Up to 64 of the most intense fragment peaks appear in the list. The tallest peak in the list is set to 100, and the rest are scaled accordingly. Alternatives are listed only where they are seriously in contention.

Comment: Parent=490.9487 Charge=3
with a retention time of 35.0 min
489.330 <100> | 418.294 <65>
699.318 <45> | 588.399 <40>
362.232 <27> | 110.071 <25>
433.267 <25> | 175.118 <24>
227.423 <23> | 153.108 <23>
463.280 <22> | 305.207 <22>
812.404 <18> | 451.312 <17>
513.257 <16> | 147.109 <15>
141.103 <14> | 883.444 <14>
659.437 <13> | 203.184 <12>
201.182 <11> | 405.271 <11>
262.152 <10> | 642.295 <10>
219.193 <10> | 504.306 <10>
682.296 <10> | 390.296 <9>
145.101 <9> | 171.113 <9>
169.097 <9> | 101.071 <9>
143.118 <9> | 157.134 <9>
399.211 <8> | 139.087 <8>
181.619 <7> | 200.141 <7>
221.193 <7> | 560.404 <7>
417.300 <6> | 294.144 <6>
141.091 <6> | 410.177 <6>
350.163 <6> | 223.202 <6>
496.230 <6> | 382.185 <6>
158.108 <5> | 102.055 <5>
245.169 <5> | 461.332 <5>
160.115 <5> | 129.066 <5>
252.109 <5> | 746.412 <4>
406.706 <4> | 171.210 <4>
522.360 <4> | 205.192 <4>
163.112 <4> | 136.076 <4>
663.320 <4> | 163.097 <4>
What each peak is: 175.118 = y1 | 262.152 = y2 | 399.211 = y3 | 513.257 = y4 | 642.295 = y5 | 699.318 = y6 | 350.163 = y6²⁺ | 812.404 = y7 | 406.706 = y7²⁺ | 883.444 = y8 | 418.294 = b1 | 489.330 = b2 | 588.399 = b3 | 659.437 = b4 | 382.185 = y3-NH3 | 496.230 = y4-NH3 | 682.296 = y6-NH3 | 390.296 = a1 | 461.332 = a2 | 560.404 = a3 | 143.118 = internal AV-CO | 171.113 = internal AV | 252.109 = internal NH | 102.055 = E immonium | 110.071 = H immonium
Call: [iTRAQ8plex]-IAVALGENHSR, probability 99%
Modifications: an iTRAQ 8-plex tag on the N-terminus
Intensity explained: 55%
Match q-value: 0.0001
Precursor neutral mass: 1469.824 Da
Residues whose order the peaks leave open: none

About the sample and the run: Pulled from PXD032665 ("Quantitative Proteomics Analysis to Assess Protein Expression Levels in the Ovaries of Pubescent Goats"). In terms of species, the sample is from Capra hircus. Sample details: strain: Anhui white goat; material: ovary; itraq mix: prepubertal and pubertal ovaries. Protein digestion was performed with trypsin. The data come from Q Exactive HF.